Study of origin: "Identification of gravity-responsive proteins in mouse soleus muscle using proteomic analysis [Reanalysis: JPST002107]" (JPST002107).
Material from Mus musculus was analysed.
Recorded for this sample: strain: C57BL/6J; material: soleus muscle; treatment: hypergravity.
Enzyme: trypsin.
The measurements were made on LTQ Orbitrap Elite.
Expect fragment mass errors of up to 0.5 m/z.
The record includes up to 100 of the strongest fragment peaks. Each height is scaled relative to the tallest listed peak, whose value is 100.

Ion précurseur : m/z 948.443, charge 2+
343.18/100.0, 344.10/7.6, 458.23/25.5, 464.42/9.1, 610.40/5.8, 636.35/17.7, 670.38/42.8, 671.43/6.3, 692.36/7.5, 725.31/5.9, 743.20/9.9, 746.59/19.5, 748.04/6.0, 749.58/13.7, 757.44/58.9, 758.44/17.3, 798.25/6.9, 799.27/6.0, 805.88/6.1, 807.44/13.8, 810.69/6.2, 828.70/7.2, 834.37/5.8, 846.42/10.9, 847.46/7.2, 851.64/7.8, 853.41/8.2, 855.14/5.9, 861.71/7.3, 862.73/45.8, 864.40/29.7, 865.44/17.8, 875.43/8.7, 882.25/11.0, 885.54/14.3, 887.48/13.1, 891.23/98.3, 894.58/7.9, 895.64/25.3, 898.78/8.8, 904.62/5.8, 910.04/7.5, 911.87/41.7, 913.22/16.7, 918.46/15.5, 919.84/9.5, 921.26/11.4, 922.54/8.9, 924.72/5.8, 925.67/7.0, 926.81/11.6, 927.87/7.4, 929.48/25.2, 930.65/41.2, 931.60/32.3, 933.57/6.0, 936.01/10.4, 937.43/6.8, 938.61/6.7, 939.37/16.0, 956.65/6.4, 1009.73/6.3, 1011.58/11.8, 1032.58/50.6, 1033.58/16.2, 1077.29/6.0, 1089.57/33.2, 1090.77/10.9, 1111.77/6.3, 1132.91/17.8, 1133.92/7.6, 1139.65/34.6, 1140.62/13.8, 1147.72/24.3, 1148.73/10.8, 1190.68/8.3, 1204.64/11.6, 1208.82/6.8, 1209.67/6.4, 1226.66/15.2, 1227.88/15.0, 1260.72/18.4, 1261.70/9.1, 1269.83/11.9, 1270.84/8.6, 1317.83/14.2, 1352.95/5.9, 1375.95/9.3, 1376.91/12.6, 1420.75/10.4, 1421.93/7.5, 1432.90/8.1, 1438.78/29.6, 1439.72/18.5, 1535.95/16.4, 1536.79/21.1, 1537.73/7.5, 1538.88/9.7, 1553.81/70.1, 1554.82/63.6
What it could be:
#1 NGK(+58.01)YDLDFKSPDDPAR, probability 75%
Peak labels: 343.18 y3, 458.23 y4, 670.38 y6, 757.44 y7, 885.54 y8, 1032.58 y9, 1147.72 y10, 1260.72 y11, 1375.95 y12, 1538.88 y13, 636.35 b5, 749.58 b6, 864.40 b7, 1011.58 b8, 1139.65 b9, 1226.66 b10, 1438.78 b12, 1553.81 b13, 846.42 b7-H2O, 1208.82 b10-H2O, 1420.75 b12-H2O, 1536.79 b13-NH3, 939.37 prec-H2O^2+, 671.43 y6 M+1, 758.44 y7 M+1, 865.44 b7 M+1, 1033.58 y9 M+1, 1140.62 b9 M+1, 1148.73 y10 M+1, 1261.70 y11 M+1, 1421.93 b12-H2O M+1, 1439.72 b12 M+1, 1537.73 b13-NH3 M+1, 1554.82 b13 M+1